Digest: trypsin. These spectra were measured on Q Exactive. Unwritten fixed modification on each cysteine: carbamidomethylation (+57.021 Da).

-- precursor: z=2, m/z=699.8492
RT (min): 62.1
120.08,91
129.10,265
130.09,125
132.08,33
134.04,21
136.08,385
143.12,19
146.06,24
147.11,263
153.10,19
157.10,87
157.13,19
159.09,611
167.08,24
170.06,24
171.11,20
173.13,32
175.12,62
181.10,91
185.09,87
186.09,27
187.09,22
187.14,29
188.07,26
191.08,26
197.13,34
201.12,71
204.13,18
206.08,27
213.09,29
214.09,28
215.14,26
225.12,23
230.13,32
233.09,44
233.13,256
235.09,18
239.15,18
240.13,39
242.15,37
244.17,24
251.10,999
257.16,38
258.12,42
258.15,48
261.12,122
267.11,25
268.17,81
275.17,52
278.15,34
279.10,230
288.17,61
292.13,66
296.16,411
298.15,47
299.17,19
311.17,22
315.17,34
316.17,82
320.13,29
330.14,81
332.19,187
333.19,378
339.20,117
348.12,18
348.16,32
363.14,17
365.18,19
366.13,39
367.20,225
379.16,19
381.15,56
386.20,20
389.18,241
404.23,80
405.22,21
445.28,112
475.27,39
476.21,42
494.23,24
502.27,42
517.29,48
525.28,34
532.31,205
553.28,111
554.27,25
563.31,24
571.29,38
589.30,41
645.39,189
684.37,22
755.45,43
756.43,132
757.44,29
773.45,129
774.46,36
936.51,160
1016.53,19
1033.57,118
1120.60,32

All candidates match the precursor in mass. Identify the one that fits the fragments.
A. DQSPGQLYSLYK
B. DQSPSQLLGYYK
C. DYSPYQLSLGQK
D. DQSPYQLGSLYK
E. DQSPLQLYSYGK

C
b and y ions that find a matching peak: 1 for A, 2 for B, 13 for C, 1 for D and 3 for E.

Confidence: 0.99
Annotation: 147.11 = y1, 275.17 = y2, 332.19 = y3, 445.28 = y4, 532.31 = y5, 645.39 = y6, 773.45 = y7, 936.51 = y8, 1033.57 = y9, 517.29 = y9++, 1120.60 = y10, 279.10 = b2, 366.13 = b3, 129.10 = y1-H2O, 130.09 = y1-NH3, 257.16 = y2-H2O, 258.15 = y2-NH3, 755.45 = y7-H2O, 756.43 = y7-NH3, 1016.53 = y9-NH3, 348.12 = b3-H2O, 251.10 = a2, 299.17 = int LGQ, 330.14 = int YSP-H2O, 348.16 = int YSP, 386.20 = int SLGQ, 389.18 = int PYQ, 476.21 = int SPYQ, 502.27 = int PYQL, 589.30 = int PYQLS, 136.08 = immonium Y